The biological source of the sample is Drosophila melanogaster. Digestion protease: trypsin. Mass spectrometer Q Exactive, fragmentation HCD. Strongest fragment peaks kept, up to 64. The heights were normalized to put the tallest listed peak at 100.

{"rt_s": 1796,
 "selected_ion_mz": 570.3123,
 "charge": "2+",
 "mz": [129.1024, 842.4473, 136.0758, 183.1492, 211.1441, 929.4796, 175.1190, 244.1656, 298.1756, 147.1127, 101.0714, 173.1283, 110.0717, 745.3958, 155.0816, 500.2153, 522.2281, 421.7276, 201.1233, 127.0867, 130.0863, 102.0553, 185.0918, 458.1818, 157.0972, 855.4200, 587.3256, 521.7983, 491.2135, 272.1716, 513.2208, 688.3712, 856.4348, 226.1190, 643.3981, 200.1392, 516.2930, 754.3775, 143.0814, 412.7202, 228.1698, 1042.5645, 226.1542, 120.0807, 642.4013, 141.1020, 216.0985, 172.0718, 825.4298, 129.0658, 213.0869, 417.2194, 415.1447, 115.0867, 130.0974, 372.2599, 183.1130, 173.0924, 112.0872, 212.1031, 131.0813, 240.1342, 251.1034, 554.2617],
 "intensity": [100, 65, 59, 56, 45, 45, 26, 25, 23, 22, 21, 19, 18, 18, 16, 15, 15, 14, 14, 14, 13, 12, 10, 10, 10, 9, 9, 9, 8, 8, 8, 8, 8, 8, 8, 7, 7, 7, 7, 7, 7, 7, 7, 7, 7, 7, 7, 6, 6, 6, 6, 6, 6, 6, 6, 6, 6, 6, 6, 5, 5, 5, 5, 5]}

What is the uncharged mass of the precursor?
1138.610 Da = 2 × (m/z − 1.00728).

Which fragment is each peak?
y1 +R at 175.1190 | y3 +QN at 417.2194 | y4 +V at 516.2930 | y5 +A at 587.3256 | y6 +T at 688.3712 | y7 +G at 745.3958 | y8 +P at 842.4473 | y8++ at 421.7276 | y9 +S at 929.4796 | y10 +L at 1042.5645 | b2 +PL at 211.1441 | b3 +S at 298.1756 | y8-H2O++ at 412.7202 | a2 at 183.1492 | imm. Q at 101.0714 | imm. R-NH3 at 112.0872

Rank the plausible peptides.
#1 PLSPGTAVQNR, probability 99%